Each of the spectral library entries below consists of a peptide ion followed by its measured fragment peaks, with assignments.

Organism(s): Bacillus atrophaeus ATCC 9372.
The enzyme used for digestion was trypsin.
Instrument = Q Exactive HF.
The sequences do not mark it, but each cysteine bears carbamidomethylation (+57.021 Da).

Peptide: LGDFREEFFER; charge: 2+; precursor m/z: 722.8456
101.071 [4%] 104.053 [3%] 120.081 [10%][Imm-F] 129.102 [19%] 130.086 [3%] 136.076 [4%] 143.117 [3%][a2] 147.113 [6%]
153.103 [2%][b2-H2O] 158.092 [4%][y1-NH3] 175.119 [26%][y1] 184.449 [2%] 185.054 [4%] 185.164 [4%] 187.108 [6%] 201.105 [3%]
201.125 [3%] 202.082 [70%] 227.113 [8%] 229.098 [5%] 245.124 [18%] 246.180 [13%] 255.109 [13%] 256.092 [3%]
262.150 [5%] 273.118 [92%] 286.139 [5%][b3] 358.207 [7%] 386.203 [14%] 412.862 [3%] 429.243 [7%] 457.212 [7%]
489.298 [6%] 529.798 [10%] 570.302 [5%] 580.279 [97%][y8 2+] 598.296 [7%][y4] 602.384 [10%] 686.350 [4%] 698.383 [8%]
713.848 [3%][p-H2O 2+] 714.334 [8%][p-NH3 2+] 727.348 [3%][y5] 795.403 [6%] 813.412 [17%] 830.489 [5%] 847.390 [4%][b7] 848.386 [4%]
856.375 [7%][y6] 859.912 [3%] 912.486 [17%] 962.487 [3%] 985.429 [3%] 994.467 [5%][b8] 1026.530 [6%] 1058.590 [100%]
1061.580 [3%] 1141.516 [4%][b9] 1171.670 [6%] 1270.563 [8%][b10] 1314.582 [4%][y10-NH3]
Confidence: 0.99

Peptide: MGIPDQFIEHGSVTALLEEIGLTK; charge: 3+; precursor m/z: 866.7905
189.069 [45%][b2] 197.127 [4%] 213.087 [11%][PD internal] 213.161 [4%] 215.480 [4%] 248.160 [10%][y2] 274.160 [4%][a3] 300.128 [5%]
302.153 [21%][b3] 303.424 [10%] 341.144 [15%][PDQ internal] 361.247 [4%][y3] 418.267 [21%][y4] 419.276 [5%] 488.215 [6%][PDQF internal] 497.226 [4%]
506.230 [4%] 506.733 [4%] 531.349 [16%][y5] 541.766 [6%] 542.276 [7%] 573.290 [5%] 597.280 [15%] 598.167 [4%]
601.297 [8%][PDQFI internal] 606.791 [6%] 632.805 [13%] 641.811 [9%] 642.302 [8%][b6] 660.390 [18%][y6] 689.358 [6%] 698.346 [18%]
730.341 [8%][PDQFIE internal] 784.440 [7%][y15 2+] 789.434 [38%][y7] 792.864 [6%] 839.410 [6%] 858.421 [5%] 884.435 [7%][b8-H2O] 897.439 [5%]
902.518 [46%][y8] 924.430 [7%] 1015.605 [22%][y9] 1022.520 [6%] 1034.551 [7%][y19-NH3 2+] 1037.484 [6%] 1043.575 [8%] 1086.650 [20%][y10]
1100.567 [7%][y20 2+] 1110.517 [8%] 1140.096 [9%][y21-H2O 2+] 1149.109 [100%][y21 2+] 1151.527 [7%][b10-NH3] 1187.687 [22%][y11] 1193.530 [6%] 1234.617 [6%]
1282.591 [12%] 1395.675 [11%] 1430.788 [15%][y14] 1432.808 [7%] 1567.870 [10%][y15] 1568.837 [10%] 1696.896 [6%][y16] 1697.874 [7%]
Confidence: 0.99

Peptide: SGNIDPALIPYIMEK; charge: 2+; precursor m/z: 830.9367
120.081 [7%] 129.102 [5%][y1-H2O] 145.060 [9%][b2] 147.113 [6%][y1] 169.097 [8%][PA internal] 169.134 [3%] 175.119 [3%] 199.180 [7%][LI-CO internal]
200.139 [8%][NI-CO internal] 227.175 [3%][LI internal] 228.134 [6%][NI internal] 231.109 [5%][a3] 240.134 [4%] 259.103 [52%][b3] 261.123 [7%][PY internal] 276.155 [4%][y2]
282.180 [16%][PAL internal] 284.124 [7%][DPA internal] 304.160 [6%] 327.166 [12%] 343.160 [6%][NID internal] 344.193 [18%][a4] 367.269 [8%] 372.187 [12%][b4]
374.130 [8%] 374.208 [11%][IPY internal] 395.265 [10%][PALI internal] 397.206 [11%][IDPA internal] 407.196 [14%][y3] 424.183 [5%] 442.195 [3%] 452.178 [3%]
459.219 [3%][a5] 469.203 [4%][b5-H2O] 470.187 [14%][b5-NH3] 477.252 [3%] 487.214 [14%][b5] 505.249 [5%][PYIM internal] 510.295 [9%] 520.279 [8%][y4]
587.830 [3%][y10 2+] 606.294 [3%] 634.289 [10%][PYIME internal] 655.295 [3%] 655.389 [3%] 750.363 [3%] 751.367 [3%][b8-NH3] 762.388 [4%][y6-H2O]
768.384 [5%][b8] 780.395 [100%][y6] 845.446 [3%] 863.441 [3%] 881.461 [5%] 893.480 [19%][y7] 899.495 [3%] 959.488 [3%]
1006.571 [7%][y8] 1008.551 [3%] 1072.552 [4%] 1077.601 [7%][y9] 1098.602 [4%] 1099.590 [4%] 1174.655 [55%][y10] 1289.682 [18%][y11]
Confidence: 0.99